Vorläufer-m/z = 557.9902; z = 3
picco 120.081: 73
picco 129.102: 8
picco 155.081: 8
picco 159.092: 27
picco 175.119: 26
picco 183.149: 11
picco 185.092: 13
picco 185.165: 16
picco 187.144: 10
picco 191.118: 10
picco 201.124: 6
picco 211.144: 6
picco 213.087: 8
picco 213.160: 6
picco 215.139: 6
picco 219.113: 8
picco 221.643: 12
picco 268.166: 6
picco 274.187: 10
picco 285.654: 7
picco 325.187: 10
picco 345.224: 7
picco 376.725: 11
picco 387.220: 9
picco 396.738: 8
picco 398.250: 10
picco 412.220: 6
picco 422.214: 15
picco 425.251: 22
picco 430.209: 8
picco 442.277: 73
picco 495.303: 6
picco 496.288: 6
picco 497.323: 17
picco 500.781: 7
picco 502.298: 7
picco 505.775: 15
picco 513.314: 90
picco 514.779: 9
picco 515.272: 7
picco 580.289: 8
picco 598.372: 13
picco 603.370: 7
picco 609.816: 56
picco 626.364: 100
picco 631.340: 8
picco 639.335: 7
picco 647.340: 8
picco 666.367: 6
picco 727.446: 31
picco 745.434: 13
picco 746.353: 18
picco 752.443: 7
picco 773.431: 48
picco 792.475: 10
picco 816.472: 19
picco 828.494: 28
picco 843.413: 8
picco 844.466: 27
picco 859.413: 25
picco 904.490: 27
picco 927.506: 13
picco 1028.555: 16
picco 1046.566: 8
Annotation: b6 = 626.36, y5 = 513.31, y4 = 442.28, imm(F) = 120.08, b7 = 773.43, y7 = 727.45, y8 = 828.49, b8 = 844.47, y1 = 175.12, y4-NH3 = 425.25, a8 = 816.47, b5 = 497.32, b10-H2O = 1028.56, a7 = 745.43, a6 = 598.37, b9-H2O = 927.51, y4^2 = 221.64, b4 = 398.25, int(TI-CO) = 187.14, b4-NH3^2 = 191.12, b7^2 = 387.22, b10-H2O^2 = 514.78, b10 = 1046.57, int(PG) = 155.08, int(FA) = 219.11, y3 = 345.22, b10-NH3^2 = 515.27, y5-NH3 = 496.29, int(TI) = 215.14, int(PGL) = 268.17
Candidate sequences: {"RIGAVEFATTIAPGLR": "confident"}
Modifications: none | Calculated monoisotopic mass: 1670.9468 Da | Explained intensity: 64% | Bond coverage: 11 of 15 | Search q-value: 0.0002 | Measured neutral mass: 1670.949 Da | Residues whose order the peaks leave open: R1-A4, G14-L15

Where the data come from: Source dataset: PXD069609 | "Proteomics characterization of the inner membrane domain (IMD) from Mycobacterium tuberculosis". The sample was prepared from Mycobacterium tuberculosis TBR27. Experimental condition: material: inner membrane domain fraction; medium: Middlebrook 7H9 with OADC. Digestion was done with trypsin. Instrument = Q Exactive.